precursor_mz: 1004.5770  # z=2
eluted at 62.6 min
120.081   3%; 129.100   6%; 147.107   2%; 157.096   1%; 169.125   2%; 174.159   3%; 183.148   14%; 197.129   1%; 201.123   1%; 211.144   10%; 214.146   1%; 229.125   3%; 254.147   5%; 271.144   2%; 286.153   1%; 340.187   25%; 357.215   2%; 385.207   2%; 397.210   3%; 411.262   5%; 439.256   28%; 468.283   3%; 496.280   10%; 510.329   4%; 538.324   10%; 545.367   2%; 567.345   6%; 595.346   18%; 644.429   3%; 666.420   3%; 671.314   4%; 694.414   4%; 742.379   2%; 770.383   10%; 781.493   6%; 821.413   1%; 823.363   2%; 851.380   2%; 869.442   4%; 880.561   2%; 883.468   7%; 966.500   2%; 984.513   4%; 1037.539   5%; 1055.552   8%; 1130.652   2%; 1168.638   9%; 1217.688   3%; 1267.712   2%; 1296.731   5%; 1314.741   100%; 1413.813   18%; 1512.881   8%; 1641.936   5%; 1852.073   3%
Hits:
#1 GVPIEVVPSSYVHVLTALK [0.99]
Modified residues: none
Elemental formula: C94H154N22O26
Mass error: -0.5 ppm
Explained intensity: 74%
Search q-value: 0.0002
Order not fixed by the main ion series: G1-V2, S10-Y11, L15-K19
Ions assigned:
157.096  b2
183.148  PI-CO internal
197.129  VP internal
211.144  PI internal
254.147  b3
340.187  PIE internal
439.256  VPIE internal
468.283  a5
496.280  b5
538.324  PIEVV internal
545.367  y5
595.346  b6
644.429  y6
666.420  a7
671.314  PSSYVH internal
694.414  b7
781.493  y7
880.561  y8
1130.652  y10
1217.688  y11
1296.731  y12-H2O
1314.741  y12
1413.813  y13
1512.881  y14
1641.936  y15
1852.073  y17

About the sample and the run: Digest: trypsin.